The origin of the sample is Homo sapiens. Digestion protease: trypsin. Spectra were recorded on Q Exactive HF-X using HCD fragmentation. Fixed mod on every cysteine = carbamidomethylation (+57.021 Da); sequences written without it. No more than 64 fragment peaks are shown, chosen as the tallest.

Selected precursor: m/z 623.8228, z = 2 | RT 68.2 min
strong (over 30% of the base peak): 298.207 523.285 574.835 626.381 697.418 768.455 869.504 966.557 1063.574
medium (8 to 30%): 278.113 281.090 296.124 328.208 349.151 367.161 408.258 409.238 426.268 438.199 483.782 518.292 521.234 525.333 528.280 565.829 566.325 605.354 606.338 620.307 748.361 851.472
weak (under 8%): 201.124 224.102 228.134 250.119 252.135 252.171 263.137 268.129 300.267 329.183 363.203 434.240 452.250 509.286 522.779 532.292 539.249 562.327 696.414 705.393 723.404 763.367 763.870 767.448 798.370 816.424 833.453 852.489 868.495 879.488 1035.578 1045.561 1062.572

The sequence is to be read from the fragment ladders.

The precursor's neutral mass is 1245.631 Da, given m/z 623.8228 and charge 2+.

For the y series, read from the C-terminus and start from water plus a proton (19.018):
y? 298.207: +279.189 = a gap, left open
y? 426.268: +128.061 = Q
y? 525.333: +99.065 = V
y? 626.381: +101.048 = T
y? 697.418: +71.037 = A
y? 768.455: +71.037 = A
y? 869.504: +101.049 = T
y? 966.557: +97.053 = P
Spacing between the final y ion and MH+: 280.08 = a gap, left open

Sequence with mass gaps: {280.08}PTAATVQ{279.189}.

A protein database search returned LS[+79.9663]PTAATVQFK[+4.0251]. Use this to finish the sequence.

LS[+79.9663] accounts for the 280.08 gap (calc. 280.082).
FK[+4.0251] accounts for the 279.189 gap (calc. 279.188).
Its calculated mass is 1245.631 Da, and the precursor gives 1245.631.

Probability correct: 99%
Matched peaks:
- 298.207: y2
- 426.268: y3
- 525.333: y4
- 626.381: y5
- 697.418: y6
- 768.455: y7
- 869.504: y8
- 966.557: y9
- 483.782: y9++
- 281.090: b2
- 409.238: y3-NH3
- 1035.578: y10-H3PO4
- 518.292: y10-H3PO4++
- 452.250: b5-H3PO4
- 523.285: b6-H3PO4
- 723.404: b8-H3PO4
- 574.835: p-H3PO4++
- 201.124: int TV
- 228.134: int VQ
- 329.183: int TVQ